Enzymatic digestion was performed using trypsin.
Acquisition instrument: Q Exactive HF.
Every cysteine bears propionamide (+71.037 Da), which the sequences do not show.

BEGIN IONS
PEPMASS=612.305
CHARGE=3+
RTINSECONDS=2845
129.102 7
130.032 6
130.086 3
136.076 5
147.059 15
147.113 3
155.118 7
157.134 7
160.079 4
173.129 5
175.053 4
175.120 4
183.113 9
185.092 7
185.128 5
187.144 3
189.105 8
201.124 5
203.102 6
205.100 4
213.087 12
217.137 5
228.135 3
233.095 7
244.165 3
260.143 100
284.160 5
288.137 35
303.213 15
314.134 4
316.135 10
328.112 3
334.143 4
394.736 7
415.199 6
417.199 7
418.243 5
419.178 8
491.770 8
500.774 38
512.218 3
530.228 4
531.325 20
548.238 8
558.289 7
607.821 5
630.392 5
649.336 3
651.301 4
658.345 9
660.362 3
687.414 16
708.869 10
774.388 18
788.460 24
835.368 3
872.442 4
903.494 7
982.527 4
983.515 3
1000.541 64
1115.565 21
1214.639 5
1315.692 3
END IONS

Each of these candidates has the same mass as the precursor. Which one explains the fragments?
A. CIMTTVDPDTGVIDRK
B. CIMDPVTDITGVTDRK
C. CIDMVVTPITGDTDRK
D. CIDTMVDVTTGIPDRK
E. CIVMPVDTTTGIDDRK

A
How many b and y ions match? 22 for A, 7 for B, 5 for C, 5 for D and 5 for E.

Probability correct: 99%
Identified fragments: 260.143 [a2] | 1000.541 [y9] | 500.774 [y9 2+] | 288.137 [b2] | 788.460 [y7] | 1115.565 [y10] | 531.325 [y4] | 774.388 [y14 2+] | 687.414 [y6] | 147.059 [a1] | 303.213 [y2] | 213.087 [int DP] | 708.869 [y13 2+] | 658.345 [y12 2+] | 183.113 [int TV-H2O] | 419.178 [b3] | 491.770 [y9-H2O 2+] | 394.736 [y7 2+] | 185.092 [int DP-CO] | 417.199 [int TTVD] | 903.494 [y8] | 558.289 [y10 2+] | 129.102 [y1-H2O] | 233.095 [int MT] | 203.102 [int TT] | 173.129 [int TV-CO] | 418.243 [y3] | 607.821 [y11 2+] | 630.392 [y5] | 1214.639 [y11] | 201.124 [int TV] | 205.100 [int MT-CO] | 314.134 [int PDT] | 982.527 [y9-H2O] | 334.143 [int MTT] | 147.113 [y1] | 649.336 [y12-H2O 2+] | 983.515 [y9-NH3] | 835.368 [b7] | 328.112 [int DPD] | 1315.692 [y12] | 130.086 [y1-NH3]